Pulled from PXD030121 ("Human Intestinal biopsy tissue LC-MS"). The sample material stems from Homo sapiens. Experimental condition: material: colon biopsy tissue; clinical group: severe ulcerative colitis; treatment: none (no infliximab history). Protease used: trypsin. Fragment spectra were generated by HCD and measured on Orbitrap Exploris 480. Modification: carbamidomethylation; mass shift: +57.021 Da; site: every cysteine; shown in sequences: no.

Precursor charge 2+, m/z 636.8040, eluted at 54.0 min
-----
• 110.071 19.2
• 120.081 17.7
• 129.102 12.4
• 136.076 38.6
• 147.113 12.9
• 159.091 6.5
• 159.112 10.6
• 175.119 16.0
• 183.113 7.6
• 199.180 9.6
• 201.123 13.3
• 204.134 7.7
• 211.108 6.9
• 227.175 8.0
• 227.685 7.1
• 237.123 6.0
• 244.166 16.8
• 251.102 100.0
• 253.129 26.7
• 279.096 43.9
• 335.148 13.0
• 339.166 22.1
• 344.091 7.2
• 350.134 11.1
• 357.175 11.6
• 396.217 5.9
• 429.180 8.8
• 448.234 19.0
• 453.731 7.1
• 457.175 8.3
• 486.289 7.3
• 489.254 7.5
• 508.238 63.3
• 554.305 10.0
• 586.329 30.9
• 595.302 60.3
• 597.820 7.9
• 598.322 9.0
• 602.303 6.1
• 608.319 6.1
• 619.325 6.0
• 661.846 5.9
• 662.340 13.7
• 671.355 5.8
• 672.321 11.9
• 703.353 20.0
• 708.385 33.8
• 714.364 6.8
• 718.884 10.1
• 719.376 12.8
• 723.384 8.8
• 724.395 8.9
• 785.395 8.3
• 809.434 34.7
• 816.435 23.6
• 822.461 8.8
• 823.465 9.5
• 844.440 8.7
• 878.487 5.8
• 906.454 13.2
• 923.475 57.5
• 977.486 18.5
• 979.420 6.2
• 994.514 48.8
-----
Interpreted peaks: {"175.119": "y1 +R", "335.148": "y2 +C", "448.234": "y3 +I", "595.302": "y4 +F", "708.385": "y5 +L", "809.434": "y6 +T", "923.475": "y7 +N", "994.514": "y8 +A", "279.096": "b2 +DY", "350.134": "b3 +A", "396.217": "y6-H2O++", "906.454": "y7-NH3", "453.731": "y7-NH3++", "977.486": "y8-NH3", "251.102": "a2", "120.081": "immonium F", "136.076": "immonium Y"}
Ranking:
#1 DYANTLFICR, 99%
PTMs: only the fixed ones
Elemental formula: C56H85N15O17S
Theoretical neutral mass: 1271.5969 Da
Error: -2.7 ppm
Explained intensity: 49%
Source protein: DIS3-like exonuclease 2 (DIS3L2, Q8IYB7)
Location: 295-304
Taxon: Homo sapiens
Precursor neutral mass: 1271.593 Da
Order not shown by the fragments: D1-Y2